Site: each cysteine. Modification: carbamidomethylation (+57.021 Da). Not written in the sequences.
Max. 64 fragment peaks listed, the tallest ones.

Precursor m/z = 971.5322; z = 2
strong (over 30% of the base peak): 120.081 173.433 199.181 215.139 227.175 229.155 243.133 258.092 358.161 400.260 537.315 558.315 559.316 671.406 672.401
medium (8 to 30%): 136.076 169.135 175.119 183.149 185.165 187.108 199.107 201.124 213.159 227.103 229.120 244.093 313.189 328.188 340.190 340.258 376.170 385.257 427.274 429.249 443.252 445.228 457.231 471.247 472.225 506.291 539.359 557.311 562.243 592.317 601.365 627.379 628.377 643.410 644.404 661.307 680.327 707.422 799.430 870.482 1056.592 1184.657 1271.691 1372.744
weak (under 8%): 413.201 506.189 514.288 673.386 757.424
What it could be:
* IEDLVTSGASVLETAAPLR (confidence 99%)
Precursor mass error: +4.1 ppm; Measured neutral mass: 1941.050 Da; Cleavage: one end was not made by the enzyme; Stretches of unproven order: I1-E2, G8-A9, S10-L12, T14-A16, P17-L18
Interpreted peaks:
175.119 → y1
215.139 → a2
243.133 → b2
328.188 → internal DLV
358.161 → b3
385.257 → y3
443.252 → a4
457.231 → internal EDLV
471.247 → b4
628.377 → y6
757.424 → y7
1056.592 → y10
1184.657 → y12
1271.691 → y13
1372.744 → y14

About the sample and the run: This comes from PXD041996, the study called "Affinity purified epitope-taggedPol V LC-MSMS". Sample organism: Arabidopsis thaliana. Sample conditions: strain: T87 cell line; material: cultured cells; genotype: stably expressing 3xFLAG-10xHis-NRPE1 and GFP; extract: anti-FLAG affinity purified Pol V complex; medium: JPL3 medium. Cleaved with trypsin. Spectra were acquired by HCD fragmentation; the instrument was Q Exactive.